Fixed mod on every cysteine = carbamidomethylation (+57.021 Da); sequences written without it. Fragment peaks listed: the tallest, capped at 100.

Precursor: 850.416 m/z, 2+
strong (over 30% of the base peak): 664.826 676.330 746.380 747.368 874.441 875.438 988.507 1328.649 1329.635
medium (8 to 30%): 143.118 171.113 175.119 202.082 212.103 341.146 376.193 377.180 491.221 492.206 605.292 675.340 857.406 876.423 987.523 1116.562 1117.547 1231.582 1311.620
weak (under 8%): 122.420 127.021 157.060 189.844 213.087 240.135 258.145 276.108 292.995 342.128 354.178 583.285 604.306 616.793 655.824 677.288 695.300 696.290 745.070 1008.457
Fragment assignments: y1 +R (175.119), y3 +SN (376.193), y4 +D (491.221), y5 +I (604.306), y6 +A (675.340), y7 +A (746.380), y9 +LQ(deam) (988.507), y10 +E (1117.547), y11 +N (1231.582), y12 +P (1328.649), y12 2+ (664.826), b2 +GL (171.113), b3 +S (258.145), b6 +NPN (583.285), y8-H2O (857.406), y12-NH3 (1311.620), y12-H2O 2+ (655.824), b3-H2O (240.135), b4-H2O (354.178), b7-NH3 (695.300), b10-NH3 (1008.457), a2 (143.118), internal SN (202.082), internal NP (212.103), internal PNE (341.146)
Hits:
  GLSNPNELQ(deam)AAIDSNR (prob. 60%)
  GLSNPN(deam)ELQAAIDSNR (prob. 40%)
The doubt is over which residue is modified.
Protein match: AT-rich interactive domain-containing protein 3A (ARID3A, Q99856); Location: 331-346; Taxon: Homo sapiens

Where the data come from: Material from Homo sapiens was analysed. Enzymatic digestion was performed using trypsin. Peptide fragmentation: HCD.